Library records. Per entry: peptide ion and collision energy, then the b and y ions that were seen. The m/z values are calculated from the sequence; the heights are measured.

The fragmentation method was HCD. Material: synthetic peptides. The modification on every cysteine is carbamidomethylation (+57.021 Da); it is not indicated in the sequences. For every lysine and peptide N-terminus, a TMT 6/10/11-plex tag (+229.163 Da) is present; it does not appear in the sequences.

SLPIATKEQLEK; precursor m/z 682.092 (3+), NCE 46
317.202 999 = b1; 376.276 260 = y1; 430.286 500 = b2; 505.318 160 = y2; 527.339 70 = b3
585.387 20 = b7^2+; 618.402 110 = y3; 640.423 130 = b4; 649.908 30 = b8^2+; 667.408 20 = y7^2+
702.927 30 = y8^2+; 711.460 80 = b5; 713.937 20 = b9^2+; 746.461 90 = y4; 759.469 30 = y9^2+
807.995 40 = y10^2+; 812.508 40 = b6; 875.504 80 = y5

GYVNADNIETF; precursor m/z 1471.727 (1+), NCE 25
287.192 30 = b1; 450.255 140 = b2; 549.323 300 = b3; 663.366 230 = b4; 734.403 300 = b5
849.430 999 = b6; 963.473 480 = b7; 1076.557 749 = b8; 1205.600 679 = b9; 1306.648 370 = b10

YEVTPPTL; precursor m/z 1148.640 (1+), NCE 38
233.150 60 = y2; 330.202 180 = y3; 393.234 240 = b1; 427.255 350 = y4; 522.276 999 = b2
621.345 430 = b3; 722.392 200 = b4; 819.445 10 = b5